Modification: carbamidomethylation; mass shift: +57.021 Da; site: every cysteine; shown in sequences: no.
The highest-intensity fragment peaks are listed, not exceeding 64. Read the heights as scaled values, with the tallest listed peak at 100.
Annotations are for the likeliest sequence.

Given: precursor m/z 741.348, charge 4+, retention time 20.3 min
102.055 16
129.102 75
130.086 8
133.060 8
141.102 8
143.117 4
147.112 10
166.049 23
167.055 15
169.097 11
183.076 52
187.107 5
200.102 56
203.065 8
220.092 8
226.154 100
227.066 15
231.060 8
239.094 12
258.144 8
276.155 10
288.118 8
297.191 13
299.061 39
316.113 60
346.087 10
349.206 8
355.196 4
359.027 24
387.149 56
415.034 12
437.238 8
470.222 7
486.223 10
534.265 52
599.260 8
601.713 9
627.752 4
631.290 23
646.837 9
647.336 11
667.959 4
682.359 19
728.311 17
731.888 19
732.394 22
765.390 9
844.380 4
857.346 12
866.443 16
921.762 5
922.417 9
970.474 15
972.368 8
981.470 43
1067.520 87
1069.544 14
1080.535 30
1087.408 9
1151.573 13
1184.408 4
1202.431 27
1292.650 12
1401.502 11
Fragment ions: 102.055 [imm E]; 129.102 [y1-18]; 130.086 [y1-17]; 147.112 [y1]; 183.076 [b2-17]; 200.102 [b2]; 258.144 [y2-18]; 276.155 [y2]; 297.191 [internal APK]; 346.087 [internal DDD]; 355.196 [internal PKE]; 437.238 [internal PPIE]; 470.222 [internal PKED]; 534.265 [y9^2]; 631.290 [y5]; 646.837 [y11^2]; 647.336 [y11^2 iso1]; 682.359 [y12^2]; 728.311 [internal PKEDEE]; 731.888 [y13^2]; 732.394 [y13^2 iso1]; 921.762 [y24^3]; 970.474 [y8]; 1067.520 [y9]
Match: AQPKEDEEEDDDVVAPKPPIEPEEEK
Chance of being right: 90%
Calculated monoisotopic mass: 2961.3615 Da
Cleavages seen: 9 of 25
Species: Homo sapiens
Residues the ladder does not order: A1-Q2, P3-V13, P16-K17, P19-E21, P22-E24

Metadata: The sample originates from Homo sapiens. The sample: run type: fraction series; material: post-mortem brain tissue; clinical group: dementia; fraction: ERLIC fraction 19. Ion dissociation was performed by HCD.